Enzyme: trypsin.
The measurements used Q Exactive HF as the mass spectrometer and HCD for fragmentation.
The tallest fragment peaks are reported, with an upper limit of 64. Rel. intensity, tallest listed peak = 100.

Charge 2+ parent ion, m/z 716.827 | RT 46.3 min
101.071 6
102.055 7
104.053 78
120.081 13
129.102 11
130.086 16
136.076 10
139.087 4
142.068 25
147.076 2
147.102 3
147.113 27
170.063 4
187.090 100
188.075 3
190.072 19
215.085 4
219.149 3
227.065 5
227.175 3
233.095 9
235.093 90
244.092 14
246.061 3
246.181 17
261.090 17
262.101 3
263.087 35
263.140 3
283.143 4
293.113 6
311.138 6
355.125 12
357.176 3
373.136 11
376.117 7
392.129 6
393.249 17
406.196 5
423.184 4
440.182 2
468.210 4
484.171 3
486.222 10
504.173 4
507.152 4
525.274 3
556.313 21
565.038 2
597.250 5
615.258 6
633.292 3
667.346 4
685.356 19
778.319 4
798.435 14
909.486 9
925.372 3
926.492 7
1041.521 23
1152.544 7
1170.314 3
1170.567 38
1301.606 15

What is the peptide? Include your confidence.
MMEDQIEYFVK (99%)

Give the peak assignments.
147.11 (y1), 246.18 (y2), 393.25 (y3), 556.31 (y4), 685.36 (y5), 798.44 (y6), 926.49 (y7), 1041.52 (y8), 1170.57 (y9), 1301.61 (y10), 263.09 (b2), 392.13 (b3), 507.15 (b4), 129.10 (y1-18), 130.09 (y1-17), 667.35 (y5-18), 1152.54 (y9-18), 235.09 (a2), 233.10 (int(ME-28)), 244.09 (int(DQ)), 261.09 (int(ME)), 283.14 (int(YF-28)), 293.11 (int(EY)), 311.14 (int(YF)), 355.13 (int(EDQ-18)), 357.18 (int(DQI)), 373.14 (int(EDQ)), 376.12 (int(MED)), 406.20 (int(IEY)), 440.18 (int(EYF)), 486.22 (int(EDQI)), 504.17 (int(MEDQ)), 101.07 (immonium Q), 102.06 (immonium E), 104.05 (immonium M), 120.08 (immonium F), 136.08 (immonium Y)

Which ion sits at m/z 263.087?
Ion b2 is the peak at m/z 263.087: the first 2 residues (MM), charge 1+.

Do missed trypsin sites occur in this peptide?
Count: 0.